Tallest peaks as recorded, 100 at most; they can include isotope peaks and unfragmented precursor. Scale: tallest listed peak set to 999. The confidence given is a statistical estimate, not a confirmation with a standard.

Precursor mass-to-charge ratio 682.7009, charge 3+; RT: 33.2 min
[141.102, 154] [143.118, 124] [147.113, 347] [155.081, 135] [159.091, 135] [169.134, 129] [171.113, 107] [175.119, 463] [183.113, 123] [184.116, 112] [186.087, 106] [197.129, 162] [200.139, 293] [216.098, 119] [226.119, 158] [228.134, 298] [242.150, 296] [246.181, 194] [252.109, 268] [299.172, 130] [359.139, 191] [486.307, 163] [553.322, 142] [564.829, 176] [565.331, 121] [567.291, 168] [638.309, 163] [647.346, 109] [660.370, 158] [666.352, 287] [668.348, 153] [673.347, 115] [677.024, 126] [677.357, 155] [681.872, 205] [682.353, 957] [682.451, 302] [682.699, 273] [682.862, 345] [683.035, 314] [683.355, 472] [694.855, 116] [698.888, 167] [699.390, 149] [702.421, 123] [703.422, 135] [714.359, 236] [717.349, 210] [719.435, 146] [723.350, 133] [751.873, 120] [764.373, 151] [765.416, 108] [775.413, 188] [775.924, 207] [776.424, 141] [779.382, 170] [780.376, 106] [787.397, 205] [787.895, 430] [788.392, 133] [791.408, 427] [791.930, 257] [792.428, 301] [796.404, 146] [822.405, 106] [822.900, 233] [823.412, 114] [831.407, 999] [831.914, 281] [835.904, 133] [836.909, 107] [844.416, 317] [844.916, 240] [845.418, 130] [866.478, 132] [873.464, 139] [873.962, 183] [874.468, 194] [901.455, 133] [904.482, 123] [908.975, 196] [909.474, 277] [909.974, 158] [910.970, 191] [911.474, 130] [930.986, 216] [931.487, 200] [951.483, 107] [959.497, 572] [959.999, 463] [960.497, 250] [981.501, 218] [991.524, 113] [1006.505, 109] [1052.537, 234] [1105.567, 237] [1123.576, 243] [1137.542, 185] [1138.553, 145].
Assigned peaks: y1 +K 147.113, y2 +V 246.181, y16^2 910.970, y17^2 +P 959.497, b11^2 638.309, b12^2 +I 694.855, b13^2 +N 751.873, b14^2 +A 787.397, b15^2 +N 844.416, y10-17^2 564.829, y15-18^2 873.464, b15-17^2 835.904, p-17^3 677.024, p^3 682.699, y10-17^2 M+1 565.331, p-17^3 M+1 677.357, p^3 M+1 683.035, b15^2 M+1 844.916, b15^2 M+2 845.418, y15-18^2 M+1 873.962, y15-18^2 M+2 874.468, y16^2 M+1 911.474, y17^2 M+1 959.999, y17^2 M+2 960.497
Peptide call: KPGMTRDDLFNINANIVK
Match confidence: near certain
Chemical formula: C89H148N26O27S | Calculated monoisotopic mass: 2045.0728 Da | Precursor error: +3.9 ppm | Share of listed intensity explained: 25% | Measured neutral mass: 2045.081 Da

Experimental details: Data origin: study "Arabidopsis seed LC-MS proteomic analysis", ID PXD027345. Taxon: Arabidopsis thaliana. Sample details: strain: Columbia-0; material: germinating seeds; genotype: wild type; extract: total protein, chloroform/methanol precipitation, tryptic digest. Proteins were subjected to digestion with trypsin. Instrument used: Q Exactive HF. Fragmentation used: HCD.